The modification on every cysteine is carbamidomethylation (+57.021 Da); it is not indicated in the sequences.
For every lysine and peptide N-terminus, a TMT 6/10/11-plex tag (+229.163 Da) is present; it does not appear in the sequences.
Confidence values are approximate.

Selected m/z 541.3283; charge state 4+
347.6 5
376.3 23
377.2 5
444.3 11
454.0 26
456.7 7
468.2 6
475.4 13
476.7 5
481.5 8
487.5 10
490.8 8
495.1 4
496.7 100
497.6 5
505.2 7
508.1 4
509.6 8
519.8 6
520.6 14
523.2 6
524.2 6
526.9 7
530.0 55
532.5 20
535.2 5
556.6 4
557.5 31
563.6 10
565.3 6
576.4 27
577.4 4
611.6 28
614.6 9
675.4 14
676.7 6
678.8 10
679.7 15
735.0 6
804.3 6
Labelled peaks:
376.3,y1
475.4,y2
576.4,y3
675.4,y4
611.6,b6 2+
679.7,b7 2+
454.0,b7 3+
496.7,b8 3+
563.6,b10 3+
530.0,b5 2+ or b9 3+
377.2,y1 iso1
577.4,y3 iso1
Ranked matches:
#1 KNIFPYHEVTVK (0.99)
Molecular formula: C94[13C]12H167N20[15N]3O24
Precursor mass error: -1.2 ppm
Intensity explained: 59%
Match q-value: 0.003
Species: Homo sapiens

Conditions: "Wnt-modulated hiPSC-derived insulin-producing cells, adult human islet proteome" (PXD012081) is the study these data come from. Source organism: Homo sapiens. Recorded for this sample: run type: fraction series; material: hiPSC-derived pancreatic endocrine cells and adult pancreatic islets (mixed in TMT pool); extract: basic pH reversed-phase peptide fraction. Peptides were produced with trypsin as the protease. The peptide ions were fragmented by CID; the mass spectrometer was Orbitrap Fusion. The fragment scans are low resolution (about ±0.5 m/z).